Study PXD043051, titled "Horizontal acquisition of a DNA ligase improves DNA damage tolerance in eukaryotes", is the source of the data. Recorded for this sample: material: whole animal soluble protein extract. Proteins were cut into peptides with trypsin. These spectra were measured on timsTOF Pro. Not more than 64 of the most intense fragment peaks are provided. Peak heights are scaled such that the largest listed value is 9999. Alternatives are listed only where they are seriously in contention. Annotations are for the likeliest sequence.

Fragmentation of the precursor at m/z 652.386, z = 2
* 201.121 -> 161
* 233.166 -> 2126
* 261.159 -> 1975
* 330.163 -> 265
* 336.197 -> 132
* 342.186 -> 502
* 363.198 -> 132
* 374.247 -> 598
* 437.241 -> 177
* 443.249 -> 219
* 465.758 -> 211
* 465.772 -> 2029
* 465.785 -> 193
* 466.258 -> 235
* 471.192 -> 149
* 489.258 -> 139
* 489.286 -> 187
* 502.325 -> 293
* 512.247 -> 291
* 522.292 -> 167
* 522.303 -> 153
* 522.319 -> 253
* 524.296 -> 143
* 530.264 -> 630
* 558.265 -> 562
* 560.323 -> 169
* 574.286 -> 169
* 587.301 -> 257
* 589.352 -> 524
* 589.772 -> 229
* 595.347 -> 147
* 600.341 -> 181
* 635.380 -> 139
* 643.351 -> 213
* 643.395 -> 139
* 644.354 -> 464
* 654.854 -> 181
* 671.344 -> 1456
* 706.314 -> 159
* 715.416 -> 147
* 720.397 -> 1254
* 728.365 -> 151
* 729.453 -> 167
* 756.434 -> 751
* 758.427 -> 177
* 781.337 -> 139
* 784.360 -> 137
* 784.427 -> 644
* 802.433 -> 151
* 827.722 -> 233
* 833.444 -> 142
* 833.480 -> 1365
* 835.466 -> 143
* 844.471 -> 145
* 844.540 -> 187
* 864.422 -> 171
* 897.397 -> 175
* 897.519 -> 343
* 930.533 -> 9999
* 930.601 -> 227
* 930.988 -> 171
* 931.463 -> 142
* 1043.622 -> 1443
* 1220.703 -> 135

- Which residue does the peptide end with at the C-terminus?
  Lysine, written K.

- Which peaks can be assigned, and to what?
  233.166	a2
261.159	b2
342.186	internal PLM
374.247	b3
443.249	internal SELL
465.772	y8^2
502.325	y4
522.319	y9^2
589.352	y5
643.395	p-H2O^2
671.344	internal PLMSEL
715.416	b6
720.397	y6
833.480	y7
930.533	y8
1043.622	y9

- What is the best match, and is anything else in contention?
  FLIPLMSELLK
Probability: 0.98

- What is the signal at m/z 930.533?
  m/z 930.533 is due to y8, that is, the last 8 residues (PLMSELLK), charge 1+.

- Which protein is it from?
  Transportin-1 (EDS130_LOCUS14979, A0A814GZU1, Adineta ricciae), residues 510 to 520 (shared; other genes: 5).

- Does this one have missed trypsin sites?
  It has none.